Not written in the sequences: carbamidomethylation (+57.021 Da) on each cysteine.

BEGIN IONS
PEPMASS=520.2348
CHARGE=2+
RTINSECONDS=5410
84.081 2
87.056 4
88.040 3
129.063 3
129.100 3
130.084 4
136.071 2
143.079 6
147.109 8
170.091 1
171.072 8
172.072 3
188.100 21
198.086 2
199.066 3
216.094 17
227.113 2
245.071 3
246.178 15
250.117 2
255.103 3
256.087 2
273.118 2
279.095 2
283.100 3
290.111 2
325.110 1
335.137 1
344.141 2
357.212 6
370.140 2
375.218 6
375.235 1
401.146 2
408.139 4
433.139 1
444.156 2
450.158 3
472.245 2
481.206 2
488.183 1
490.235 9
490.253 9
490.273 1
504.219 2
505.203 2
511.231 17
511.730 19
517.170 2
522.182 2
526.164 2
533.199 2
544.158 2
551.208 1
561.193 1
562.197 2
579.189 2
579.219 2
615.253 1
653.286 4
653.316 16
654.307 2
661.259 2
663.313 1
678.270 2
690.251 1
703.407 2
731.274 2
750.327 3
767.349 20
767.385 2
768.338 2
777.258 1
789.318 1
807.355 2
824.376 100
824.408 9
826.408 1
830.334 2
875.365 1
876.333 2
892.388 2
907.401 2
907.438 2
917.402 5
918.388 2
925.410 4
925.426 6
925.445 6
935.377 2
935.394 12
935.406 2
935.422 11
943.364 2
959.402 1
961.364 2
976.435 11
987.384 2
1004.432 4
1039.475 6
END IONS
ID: NTGNYDEVK
Chance of being right: 99%
PTMs: none
Monoisotopic mass: 1038.4618 Da
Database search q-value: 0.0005
Measured neutral mass: 1038.455 Da
Order not fixed by the main ion series: V8-K9
Explained peaks: 84.081 [immonium K-NH3], 87.056 [a1], 88.040 [immonium D], 130.084 [y1-NH3], 172.072 [internal-GN], 188.100 [a2], 198.086 [b2-H2O], 246.178 [y2], 273.118 [b3], 279.095 [internal-YD], 344.141 [internal-DEV], 357.212 [y3-H2O], 370.140 [b4-NH3], 375.218 [y3], 408.139 [internal-YDE], 450.158 [internal-GNYD], 472.245 [y4-H2O], 490.253 [y4], 511.231 [parent-H2O(2+)], 511.730 [parent-NH3(2+)], 522.182 [internal-NYDE], 533.199 [b5-NH3], 653.316 [y5], 750.327 [y6-NH3], 767.349 [y6], 777.258 [b7-NH3], 807.355 [y7-NH3], 824.376 [y7], 875.365 [b8-H2O], 876.333 [b8-NH3], 907.401 [y8-H2O], 925.426 [y8]

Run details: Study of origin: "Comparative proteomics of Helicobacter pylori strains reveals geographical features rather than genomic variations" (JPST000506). The sample: organism: Helicobacter pylori. Protease used: trypsin.